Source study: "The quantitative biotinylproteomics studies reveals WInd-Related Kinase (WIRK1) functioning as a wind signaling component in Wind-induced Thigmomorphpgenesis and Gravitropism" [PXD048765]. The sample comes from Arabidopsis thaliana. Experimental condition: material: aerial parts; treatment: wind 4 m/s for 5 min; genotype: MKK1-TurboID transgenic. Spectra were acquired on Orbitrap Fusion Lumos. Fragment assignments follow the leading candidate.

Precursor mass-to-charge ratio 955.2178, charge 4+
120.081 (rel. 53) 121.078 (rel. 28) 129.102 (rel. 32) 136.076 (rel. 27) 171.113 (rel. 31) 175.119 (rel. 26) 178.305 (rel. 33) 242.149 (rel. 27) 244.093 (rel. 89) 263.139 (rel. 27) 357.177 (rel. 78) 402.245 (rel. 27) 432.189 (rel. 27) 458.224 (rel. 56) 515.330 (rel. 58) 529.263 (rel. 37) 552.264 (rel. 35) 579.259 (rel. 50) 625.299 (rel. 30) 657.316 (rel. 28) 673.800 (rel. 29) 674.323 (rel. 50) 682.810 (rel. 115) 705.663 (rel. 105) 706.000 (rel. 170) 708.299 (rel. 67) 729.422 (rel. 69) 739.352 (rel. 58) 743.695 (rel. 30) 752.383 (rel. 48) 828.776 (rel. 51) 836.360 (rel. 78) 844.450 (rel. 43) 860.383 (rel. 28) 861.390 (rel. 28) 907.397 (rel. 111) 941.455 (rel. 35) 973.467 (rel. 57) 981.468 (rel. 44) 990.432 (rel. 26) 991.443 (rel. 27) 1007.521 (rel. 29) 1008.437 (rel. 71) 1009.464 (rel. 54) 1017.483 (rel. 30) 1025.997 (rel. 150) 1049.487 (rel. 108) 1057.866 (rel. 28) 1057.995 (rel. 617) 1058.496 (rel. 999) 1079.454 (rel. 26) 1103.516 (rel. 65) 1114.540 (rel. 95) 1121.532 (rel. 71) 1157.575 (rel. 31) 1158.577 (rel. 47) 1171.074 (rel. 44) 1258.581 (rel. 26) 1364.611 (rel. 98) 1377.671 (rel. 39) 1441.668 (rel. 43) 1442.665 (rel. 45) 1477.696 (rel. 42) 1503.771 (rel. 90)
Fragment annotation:
175.119,y1
402.245,y3
515.330,y4
729.422,y6
844.450,y7
1007.521,y8
1441.668,y12
1009.464,y17++
1057.995,y18++
705.663,y18+++
1114.540,y19++
1171.074,y20++
432.189,b4
579.259,b5
708.299,b6
836.360,b7
907.397,b8
1008.437,b9
1121.532,b10
1364.611,b12
1477.696,b13
1377.671,y12-CH4SO
1025.997,y18-CH4SO++
1049.487,y18-NH3++
990.432,b9-H2O
1103.516,b10-H2O
129.102,a2
242.149,internal LQ
244.093,internal QD
357.177,internal LQD
458.224,internal TLQD
674.323,internal PGYNNK
120.081,imm. F
136.076,imm. Y
706.000,y18+++ 13C
991.443,b9-H2O 13C
1058.496,y18++ 13C
1442.665,y12 13C
Proposed peptide: VGM[Oxidation]QFEQATLQDLLIPGYNNKGETM[Oxidation]YDVDLVQR (high, 99%)
Mods: oxidation on M3 and oxidation on M25 | Elemental formula: C166H261N43O56S2 | Mass error: +2.2 ppm | Intensity explained: 79% | Order not shown by the fragments: V1-Q4, Q11-D12, G17-K21, G22-M25, V28-D29, V31-Q32